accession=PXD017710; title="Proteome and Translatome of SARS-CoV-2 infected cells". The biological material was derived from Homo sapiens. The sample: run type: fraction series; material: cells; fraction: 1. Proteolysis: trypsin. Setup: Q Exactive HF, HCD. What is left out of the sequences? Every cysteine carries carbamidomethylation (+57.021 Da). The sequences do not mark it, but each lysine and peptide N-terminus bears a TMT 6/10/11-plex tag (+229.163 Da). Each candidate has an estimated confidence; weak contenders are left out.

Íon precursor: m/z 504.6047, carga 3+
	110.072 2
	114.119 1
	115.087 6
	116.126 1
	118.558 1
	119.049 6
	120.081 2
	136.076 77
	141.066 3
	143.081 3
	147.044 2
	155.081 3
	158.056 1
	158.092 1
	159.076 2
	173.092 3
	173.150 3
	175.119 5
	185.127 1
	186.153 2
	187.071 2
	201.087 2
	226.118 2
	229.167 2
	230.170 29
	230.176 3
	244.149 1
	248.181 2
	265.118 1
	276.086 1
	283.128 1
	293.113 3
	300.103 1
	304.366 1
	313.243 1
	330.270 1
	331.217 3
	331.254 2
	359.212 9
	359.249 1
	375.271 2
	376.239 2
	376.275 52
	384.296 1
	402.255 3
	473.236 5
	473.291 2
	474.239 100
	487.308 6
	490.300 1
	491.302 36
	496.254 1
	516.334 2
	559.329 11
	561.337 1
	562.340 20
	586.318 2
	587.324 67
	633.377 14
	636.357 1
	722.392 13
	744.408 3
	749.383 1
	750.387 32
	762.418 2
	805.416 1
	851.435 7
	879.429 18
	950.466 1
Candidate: EDLYEAADK
P(correct): 0.99
Could also be: none
Cleavages seen: 8 of 8
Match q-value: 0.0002
Organism: Homo sapiens
Fragment ions: 115.09 internal AA-CO, 136.08 immonium Y, 143.08 internal AA, 159.08 internal AD-CO, 173.09 internal EA-CO, 187.07 internal AD, 201.09 internal EA, 230.17 intact tag, 265.12 internal YE-CO, 293.11 internal YE, 331.22 a1, 359.21 b1, 359.25 y1-NH3, 376.28 y1, 473.29 y2-H2O, 474.24 b2, 491.30 y2, 559.33 a3, 562.34 y3, 587.32 b3, 633.38 y4, 722.39 a4, 744.41 y5-H2O, 750.39 b4, 762.42 y5, 851.44 a5, 879.43 b5, 950.47 b6